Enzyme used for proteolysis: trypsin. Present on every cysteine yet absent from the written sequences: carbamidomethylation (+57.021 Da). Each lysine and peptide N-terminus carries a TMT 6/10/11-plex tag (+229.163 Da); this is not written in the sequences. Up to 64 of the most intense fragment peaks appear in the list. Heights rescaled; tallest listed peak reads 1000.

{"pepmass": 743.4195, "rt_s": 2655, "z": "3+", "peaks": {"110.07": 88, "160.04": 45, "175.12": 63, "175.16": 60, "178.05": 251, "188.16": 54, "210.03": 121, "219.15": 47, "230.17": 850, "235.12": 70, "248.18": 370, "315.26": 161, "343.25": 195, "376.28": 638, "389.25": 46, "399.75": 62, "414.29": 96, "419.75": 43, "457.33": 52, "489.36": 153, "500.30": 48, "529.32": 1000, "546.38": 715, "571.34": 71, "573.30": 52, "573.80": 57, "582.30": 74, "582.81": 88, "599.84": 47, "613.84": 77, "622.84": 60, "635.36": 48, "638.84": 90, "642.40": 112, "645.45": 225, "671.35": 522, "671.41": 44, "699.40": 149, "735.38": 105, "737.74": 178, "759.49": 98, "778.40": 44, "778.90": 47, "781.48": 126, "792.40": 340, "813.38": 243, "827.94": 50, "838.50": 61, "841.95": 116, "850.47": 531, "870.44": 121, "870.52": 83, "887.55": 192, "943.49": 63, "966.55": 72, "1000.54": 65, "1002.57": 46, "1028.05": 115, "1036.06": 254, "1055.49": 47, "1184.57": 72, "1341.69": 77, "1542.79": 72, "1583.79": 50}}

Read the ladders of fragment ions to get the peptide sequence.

The precursor sits at m/z 743.4195 with charge 3+, so the neutral mass is 2227.237 Da.

y series (read from the C-terminus; start 19.018, water plus a proton):
y1 376.28: +357.26 = K(+229.16)
y2 489.36: +113.08 = L/I
y3 546.38: +57.02 = G
y4 645.45: +99.07 = V
y5 759.49: +114.04 = N
y6 887.55: +128.06 = Q
y7 1002.57: +115.02 = D
MH+ - last y ion: 1225.67 = an unresolved gap

b series, read from the N-terminus, starting from a proton (1.007):
b1 343.25: +342.24 = L/I with the terminal +229.16
b2 414.29: +71.04 = A
b3 529.32: +115.03 = D
b4 642.40: +113.08 = L/I
b ion 1341.69: +699.29 = an unresolved gap
b ion 1583.79: +242.10 = a gap, perhaps N + Q

Given the precursor mass, the b ion at 642.40 and the y ion at 1002.57 break bonds that are 584.28 apart: an unresolved gap

Partial sequence: LADL<gap 584.28>DQNVGLK. I and L are not distinguished.

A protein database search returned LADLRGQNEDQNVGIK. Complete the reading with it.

RGQNE accounts for the 584.28 gap (calc. 584.267).
Total: 2227.233 Da calculated, 2227.237 Da from the precursor.

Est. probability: 0.99
Annotation: 230.17 -> tag ion | 315.26 -> a1 | 343.25 -> b1 | 376.28 -> y1 | 399.75 -> b5^2+ | 414.29 -> b2 | 419.75 -> b6-NH3^2+ | 489.36 -> y2 | 529.32 -> b3 | 546.38 -> y3 | 613.84 -> b9^2+ | 642.40 -> b4 | 645.45 -> y4 | 671.35 -> b10^2+ | 735.38 -> b11^2+ | 737.74 -> p-NH3^3+ | 759.49 -> y5 | 781.48 -> b5-NH3 | 792.40 -> b12^2+ | 838.50 -> b6-NH3 | 850.47 -> y13^2+ | 870.44 -> b14^2+ | 870.52 -> y6-NH3 | 887.55 -> y6 | 943.49 -> y15^2+ | 966.55 -> b7-NH3 | 1002.57 -> y7 | 1341.69 -> b10 | 1583.79 -> b12